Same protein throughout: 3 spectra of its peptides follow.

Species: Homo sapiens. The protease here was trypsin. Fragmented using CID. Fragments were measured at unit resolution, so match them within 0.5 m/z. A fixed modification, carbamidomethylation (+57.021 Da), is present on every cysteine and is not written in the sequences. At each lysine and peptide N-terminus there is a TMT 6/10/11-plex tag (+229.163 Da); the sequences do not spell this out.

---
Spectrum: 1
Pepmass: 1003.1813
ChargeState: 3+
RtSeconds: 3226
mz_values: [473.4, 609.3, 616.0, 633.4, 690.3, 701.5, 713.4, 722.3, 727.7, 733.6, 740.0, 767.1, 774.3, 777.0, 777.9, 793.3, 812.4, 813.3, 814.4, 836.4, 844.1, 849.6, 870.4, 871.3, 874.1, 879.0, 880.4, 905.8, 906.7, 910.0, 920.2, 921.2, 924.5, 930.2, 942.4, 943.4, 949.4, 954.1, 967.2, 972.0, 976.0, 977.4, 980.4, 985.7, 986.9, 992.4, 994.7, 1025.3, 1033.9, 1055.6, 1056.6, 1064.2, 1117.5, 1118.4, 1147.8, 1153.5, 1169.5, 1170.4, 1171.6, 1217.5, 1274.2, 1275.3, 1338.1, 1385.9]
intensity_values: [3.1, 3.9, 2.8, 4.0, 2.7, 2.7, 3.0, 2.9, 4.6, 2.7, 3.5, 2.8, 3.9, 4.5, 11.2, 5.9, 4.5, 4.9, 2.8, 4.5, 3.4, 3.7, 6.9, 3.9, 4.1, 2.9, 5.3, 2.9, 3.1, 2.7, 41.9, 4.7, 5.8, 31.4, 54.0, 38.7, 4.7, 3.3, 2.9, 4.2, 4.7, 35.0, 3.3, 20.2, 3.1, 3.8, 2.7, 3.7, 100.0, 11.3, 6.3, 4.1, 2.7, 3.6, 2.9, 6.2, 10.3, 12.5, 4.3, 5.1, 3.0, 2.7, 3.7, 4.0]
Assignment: LQVEHPCTEMVADVNLPAAQLQIAM
Confidence in the match: very strong
Fragment matches:
774.3 → y(7)
836.4 → b(5)
870.4 → b(13)++
920.2 → b(14)++
942.4 → y(9)
943.4 → y(9) iso1
977.4 → b(15)++
1033.9 → b(16)++
1055.6 → y(10)
1056.6 → y(10) iso1
1117.5 → b(18)++
1169.5 → y(11)

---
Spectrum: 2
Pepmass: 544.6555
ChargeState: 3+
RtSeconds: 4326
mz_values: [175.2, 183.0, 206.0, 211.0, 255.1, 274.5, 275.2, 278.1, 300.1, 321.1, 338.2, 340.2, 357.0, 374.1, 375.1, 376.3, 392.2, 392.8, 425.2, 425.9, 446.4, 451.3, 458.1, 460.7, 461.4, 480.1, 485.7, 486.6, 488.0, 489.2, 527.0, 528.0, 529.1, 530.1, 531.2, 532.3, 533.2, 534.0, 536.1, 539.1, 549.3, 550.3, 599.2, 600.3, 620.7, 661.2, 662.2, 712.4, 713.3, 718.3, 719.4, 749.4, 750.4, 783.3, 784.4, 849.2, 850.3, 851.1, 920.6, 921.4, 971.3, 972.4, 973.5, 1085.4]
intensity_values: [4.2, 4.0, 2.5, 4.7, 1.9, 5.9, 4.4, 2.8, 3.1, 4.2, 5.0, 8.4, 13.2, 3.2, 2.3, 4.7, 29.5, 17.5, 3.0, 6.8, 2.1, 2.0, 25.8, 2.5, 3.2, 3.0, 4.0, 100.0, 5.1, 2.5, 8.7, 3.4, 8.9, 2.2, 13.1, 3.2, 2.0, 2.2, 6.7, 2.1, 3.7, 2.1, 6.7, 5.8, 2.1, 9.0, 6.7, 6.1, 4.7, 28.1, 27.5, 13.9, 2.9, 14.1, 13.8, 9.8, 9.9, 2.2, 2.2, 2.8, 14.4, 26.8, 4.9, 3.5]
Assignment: QLQIAMGIPLYR
Confidence in the match: very strong
Fragment matches:
274.5 → y(4)++
338.2 → y(2)
392.2 → b(5)++
425.2 → y(7)++
451.3 → y(3)
458.1 → b(6)++
460.7 → y(8)++
486.6 → b(7)++
531.2 → y(4)-NH3
532.3 → y(4)-NH3 iso1
599.2 → b(3)
661.2 → y(5)
712.4 → b(4)
718.3 → y(6)
783.3 → b(5)
849.2 → y(7)
971.3 → b(7)

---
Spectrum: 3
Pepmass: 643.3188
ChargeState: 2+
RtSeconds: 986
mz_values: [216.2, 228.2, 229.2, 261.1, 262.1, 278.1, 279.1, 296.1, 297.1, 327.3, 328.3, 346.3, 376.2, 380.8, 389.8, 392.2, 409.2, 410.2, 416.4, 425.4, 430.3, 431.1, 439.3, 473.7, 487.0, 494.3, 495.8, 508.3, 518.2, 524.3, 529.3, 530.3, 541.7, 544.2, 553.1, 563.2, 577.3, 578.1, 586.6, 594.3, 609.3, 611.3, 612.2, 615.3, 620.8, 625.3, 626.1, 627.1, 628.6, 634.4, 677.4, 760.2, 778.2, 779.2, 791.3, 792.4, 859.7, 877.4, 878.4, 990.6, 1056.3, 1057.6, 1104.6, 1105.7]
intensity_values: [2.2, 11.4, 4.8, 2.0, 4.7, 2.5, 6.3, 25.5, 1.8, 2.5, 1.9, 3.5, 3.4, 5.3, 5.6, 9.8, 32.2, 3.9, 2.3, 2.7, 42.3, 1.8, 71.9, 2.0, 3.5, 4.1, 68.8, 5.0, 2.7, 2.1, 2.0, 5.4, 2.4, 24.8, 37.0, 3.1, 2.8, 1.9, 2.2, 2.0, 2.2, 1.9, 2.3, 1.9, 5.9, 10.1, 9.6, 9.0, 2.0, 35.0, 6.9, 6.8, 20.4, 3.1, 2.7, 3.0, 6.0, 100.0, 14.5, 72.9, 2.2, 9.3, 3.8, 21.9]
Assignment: SDMNTVLNY
Confidence in the match: very strong
Fragment matches:
278.1 → y(2)-H2O
279.1 → y(2)-NH3
296.1 → y(2)
392.2 → y(3)-NH3
409.2 → y(3)
410.2 → y(3) iso1
508.3 → y(4)
563.2 → b(3)
609.3 → y(5)
634.4 → parent-H2O++
677.4 → b(4)
778.2 → b(5)
779.2 → b(5) iso1
877.4 → b(6)
878.4 → b(6) iso1
990.6 → b(7)
1104.6 → b(8)

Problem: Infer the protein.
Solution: Acetyl-CoA carboxylase 1 (ACACA, Q13085).